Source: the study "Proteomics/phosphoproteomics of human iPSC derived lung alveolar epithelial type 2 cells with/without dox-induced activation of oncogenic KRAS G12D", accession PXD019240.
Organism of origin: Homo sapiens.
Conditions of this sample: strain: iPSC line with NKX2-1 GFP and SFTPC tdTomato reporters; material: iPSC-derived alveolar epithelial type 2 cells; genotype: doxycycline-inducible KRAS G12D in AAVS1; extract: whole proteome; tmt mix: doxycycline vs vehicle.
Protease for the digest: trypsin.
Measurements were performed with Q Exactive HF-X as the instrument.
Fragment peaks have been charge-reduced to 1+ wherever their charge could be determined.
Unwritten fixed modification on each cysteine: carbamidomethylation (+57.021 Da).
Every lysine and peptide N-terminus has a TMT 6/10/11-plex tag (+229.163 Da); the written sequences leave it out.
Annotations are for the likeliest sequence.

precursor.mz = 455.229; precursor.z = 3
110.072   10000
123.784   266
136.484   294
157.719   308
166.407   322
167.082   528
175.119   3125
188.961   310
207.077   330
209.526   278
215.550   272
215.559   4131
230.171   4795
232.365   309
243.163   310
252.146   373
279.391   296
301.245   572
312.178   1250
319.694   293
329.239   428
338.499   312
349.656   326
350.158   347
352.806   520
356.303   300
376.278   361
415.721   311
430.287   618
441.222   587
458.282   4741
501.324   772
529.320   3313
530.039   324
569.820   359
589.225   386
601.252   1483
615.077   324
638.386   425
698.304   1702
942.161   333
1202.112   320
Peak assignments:
  175.119 y1
  312.178 y2
  441.222 y3
  601.252 y4
  698.304 y5
  349.656 y5²⁺
  329.239 b1
  458.282 b2
  529.320 b3
  301.245 a1
  430.287 a2
  501.324 a3
  110.072 imm(H)
  230.171 tag ion
Match: VEAHPCEHR (very high, 99%)
PTMs: only the fixed ones; Calculated mass: 1362.6666 Da; Explained intensity: 72%; Bonds covered: 8 of 8; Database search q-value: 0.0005; Source protein: von Willebrand factor A domain-containing protein 2 (VWA2, Q5GFL6); Position in protein: 237-245; Taxon: Homo sapiens; Observed mass: 1362.665 Da; Residues whose order the peaks leave open: none